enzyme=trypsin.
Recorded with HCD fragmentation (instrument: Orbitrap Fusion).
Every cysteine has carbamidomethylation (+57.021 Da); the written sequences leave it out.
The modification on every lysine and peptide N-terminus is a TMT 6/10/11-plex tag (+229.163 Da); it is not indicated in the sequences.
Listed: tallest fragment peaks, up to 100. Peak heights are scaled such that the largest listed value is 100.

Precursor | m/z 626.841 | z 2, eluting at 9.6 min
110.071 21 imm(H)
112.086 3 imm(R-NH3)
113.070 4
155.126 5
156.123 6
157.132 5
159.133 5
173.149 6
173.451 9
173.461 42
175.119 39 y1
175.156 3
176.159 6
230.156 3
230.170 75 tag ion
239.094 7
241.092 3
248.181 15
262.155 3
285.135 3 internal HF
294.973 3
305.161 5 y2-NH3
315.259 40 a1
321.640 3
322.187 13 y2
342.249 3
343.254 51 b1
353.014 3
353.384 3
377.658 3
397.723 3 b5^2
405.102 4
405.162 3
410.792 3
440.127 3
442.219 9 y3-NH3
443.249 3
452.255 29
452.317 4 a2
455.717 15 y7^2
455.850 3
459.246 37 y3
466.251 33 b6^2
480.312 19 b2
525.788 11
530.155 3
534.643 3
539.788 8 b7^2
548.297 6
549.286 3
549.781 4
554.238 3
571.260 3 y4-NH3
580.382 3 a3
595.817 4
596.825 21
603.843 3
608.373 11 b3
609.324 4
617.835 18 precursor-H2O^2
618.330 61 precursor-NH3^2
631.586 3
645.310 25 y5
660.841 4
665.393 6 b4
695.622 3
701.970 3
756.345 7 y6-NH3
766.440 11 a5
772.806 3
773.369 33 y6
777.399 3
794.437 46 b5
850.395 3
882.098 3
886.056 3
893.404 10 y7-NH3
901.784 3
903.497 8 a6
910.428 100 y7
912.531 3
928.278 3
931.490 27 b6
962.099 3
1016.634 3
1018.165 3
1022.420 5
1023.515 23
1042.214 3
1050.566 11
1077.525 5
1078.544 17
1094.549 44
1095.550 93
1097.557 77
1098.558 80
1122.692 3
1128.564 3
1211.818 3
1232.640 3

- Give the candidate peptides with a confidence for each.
  IHQGEHFR - 0.99